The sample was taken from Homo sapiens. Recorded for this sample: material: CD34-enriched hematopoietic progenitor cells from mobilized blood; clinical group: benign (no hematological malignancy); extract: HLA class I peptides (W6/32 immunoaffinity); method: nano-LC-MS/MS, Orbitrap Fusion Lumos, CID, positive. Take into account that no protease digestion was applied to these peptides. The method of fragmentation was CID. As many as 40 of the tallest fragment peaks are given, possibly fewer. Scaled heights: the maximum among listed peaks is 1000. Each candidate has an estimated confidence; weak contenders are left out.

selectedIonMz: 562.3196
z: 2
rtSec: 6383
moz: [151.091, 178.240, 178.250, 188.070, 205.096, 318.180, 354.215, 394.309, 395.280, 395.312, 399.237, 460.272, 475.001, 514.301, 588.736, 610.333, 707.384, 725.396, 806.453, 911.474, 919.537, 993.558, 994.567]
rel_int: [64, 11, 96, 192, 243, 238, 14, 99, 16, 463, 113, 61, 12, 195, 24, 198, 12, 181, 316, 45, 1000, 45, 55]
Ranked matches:
1) VIWPNPVIW	secure
Modified residues: none
Error: +1.8 ppm
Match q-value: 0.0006
From protein: Melanoma-associated antigen D1 (MAGED1, Q9Y5V3)
Fragment matches: {"919.537": "b8", "806.453": "b7", "205.096": "y1", "318.180": "y2", "610.333": "b5", "514.301": "y4", "725.396": "y6", "399.237": "b3", "911.474": "y7", "707.384": "b6"}